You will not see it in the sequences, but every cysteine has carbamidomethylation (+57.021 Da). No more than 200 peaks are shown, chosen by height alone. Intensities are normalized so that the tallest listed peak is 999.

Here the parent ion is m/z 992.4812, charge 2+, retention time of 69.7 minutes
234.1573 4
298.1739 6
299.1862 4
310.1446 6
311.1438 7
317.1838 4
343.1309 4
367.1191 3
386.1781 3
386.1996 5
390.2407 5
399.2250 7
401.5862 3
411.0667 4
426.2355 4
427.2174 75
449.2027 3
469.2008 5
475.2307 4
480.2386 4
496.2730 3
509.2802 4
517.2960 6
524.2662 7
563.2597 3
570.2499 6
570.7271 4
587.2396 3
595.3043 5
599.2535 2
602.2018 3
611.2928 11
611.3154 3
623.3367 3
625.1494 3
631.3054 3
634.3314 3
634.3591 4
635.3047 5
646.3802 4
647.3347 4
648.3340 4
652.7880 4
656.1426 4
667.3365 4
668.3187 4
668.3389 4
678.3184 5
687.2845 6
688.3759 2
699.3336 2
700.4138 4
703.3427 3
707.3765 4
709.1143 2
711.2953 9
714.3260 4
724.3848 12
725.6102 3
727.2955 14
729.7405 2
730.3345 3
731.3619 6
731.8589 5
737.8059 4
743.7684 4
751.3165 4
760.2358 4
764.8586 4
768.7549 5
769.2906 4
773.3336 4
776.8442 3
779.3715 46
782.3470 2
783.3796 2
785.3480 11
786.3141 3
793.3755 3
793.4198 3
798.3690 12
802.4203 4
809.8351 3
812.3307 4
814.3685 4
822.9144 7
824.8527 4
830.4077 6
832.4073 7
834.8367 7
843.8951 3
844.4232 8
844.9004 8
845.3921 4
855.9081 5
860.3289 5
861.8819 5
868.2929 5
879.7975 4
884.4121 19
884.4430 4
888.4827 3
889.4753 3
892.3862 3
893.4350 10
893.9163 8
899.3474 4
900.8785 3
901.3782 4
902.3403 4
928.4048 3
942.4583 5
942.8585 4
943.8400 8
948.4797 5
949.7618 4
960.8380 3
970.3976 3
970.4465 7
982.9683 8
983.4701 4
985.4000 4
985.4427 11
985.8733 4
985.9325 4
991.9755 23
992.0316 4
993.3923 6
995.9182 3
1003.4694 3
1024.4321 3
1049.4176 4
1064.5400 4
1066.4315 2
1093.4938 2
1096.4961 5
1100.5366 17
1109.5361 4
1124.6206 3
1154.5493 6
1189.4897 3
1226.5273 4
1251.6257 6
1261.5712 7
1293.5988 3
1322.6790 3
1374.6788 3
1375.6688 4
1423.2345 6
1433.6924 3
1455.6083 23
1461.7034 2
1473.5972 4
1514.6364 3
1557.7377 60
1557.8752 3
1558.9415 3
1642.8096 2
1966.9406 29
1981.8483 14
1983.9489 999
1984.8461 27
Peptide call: TPVEPSLCPDELEQIEK
Certainty: 0.90
PTMs: only the fixed ones
Intensity explained: 64%
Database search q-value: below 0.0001
Measured neutral mass: 1982.948 Da
Peak labels:
mz,ion
298.1739,b3
427.2174,b4
496.2730,a5
517.2960,y4
524.2662,b5
611.2928,b6
678.3184,y11-H2O²⁺
724.3848,b7
779.3715,y13²⁺
843.8951,y14²⁺
884.4121,b8
893.4350,y15²⁺
1096.4961,b10
1100.5366,y9
1557.7377,y13
1983.9489,p

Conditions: Enzyme: trypsin. Recorded on timsTOF Pro.